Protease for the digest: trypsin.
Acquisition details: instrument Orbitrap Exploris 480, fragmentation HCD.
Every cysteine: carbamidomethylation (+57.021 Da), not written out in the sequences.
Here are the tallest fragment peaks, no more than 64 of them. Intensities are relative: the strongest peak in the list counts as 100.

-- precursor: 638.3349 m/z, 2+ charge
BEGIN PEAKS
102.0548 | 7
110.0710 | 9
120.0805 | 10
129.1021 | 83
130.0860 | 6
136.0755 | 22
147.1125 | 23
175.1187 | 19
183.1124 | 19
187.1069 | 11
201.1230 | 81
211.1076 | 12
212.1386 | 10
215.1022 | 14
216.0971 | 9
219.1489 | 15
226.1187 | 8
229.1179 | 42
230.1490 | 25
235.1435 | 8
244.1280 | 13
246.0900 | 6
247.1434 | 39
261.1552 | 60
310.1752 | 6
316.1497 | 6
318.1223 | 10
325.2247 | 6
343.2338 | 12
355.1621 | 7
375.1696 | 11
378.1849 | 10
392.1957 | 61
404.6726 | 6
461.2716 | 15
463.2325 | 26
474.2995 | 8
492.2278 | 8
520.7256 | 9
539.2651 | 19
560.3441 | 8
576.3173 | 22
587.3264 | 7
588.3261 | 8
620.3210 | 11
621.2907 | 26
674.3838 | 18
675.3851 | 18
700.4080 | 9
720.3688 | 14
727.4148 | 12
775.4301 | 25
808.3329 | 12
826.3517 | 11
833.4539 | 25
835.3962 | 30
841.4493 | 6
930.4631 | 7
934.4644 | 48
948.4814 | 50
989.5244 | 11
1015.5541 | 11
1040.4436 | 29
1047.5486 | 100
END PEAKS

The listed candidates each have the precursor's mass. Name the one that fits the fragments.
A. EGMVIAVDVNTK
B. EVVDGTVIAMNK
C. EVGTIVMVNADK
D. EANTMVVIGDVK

Best fit: B

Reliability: firm
Identified fragments:
- y1, 147.1125
- y2, 261.1552
- y3, 392.1957
- y4, 463.2325
- y5, 576.3173
- y6, 675.3851
- y8, 833.4539
- y9, 948.4814
- y10, 1047.5486
- b2, 229.1179
- y1-18, 129.1021
- y1-17, 130.0860
- y2-17, 244.1280
- y3-17, 375.1696
- y9-18, 930.4631
- b2-18, 211.1076
- b3-18, 310.1752
- a1, 102.0548
- a2, 201.1230
- internal-VD-28, 187.1069
- internal-VD, 215.1022
- internal-MN, 246.0900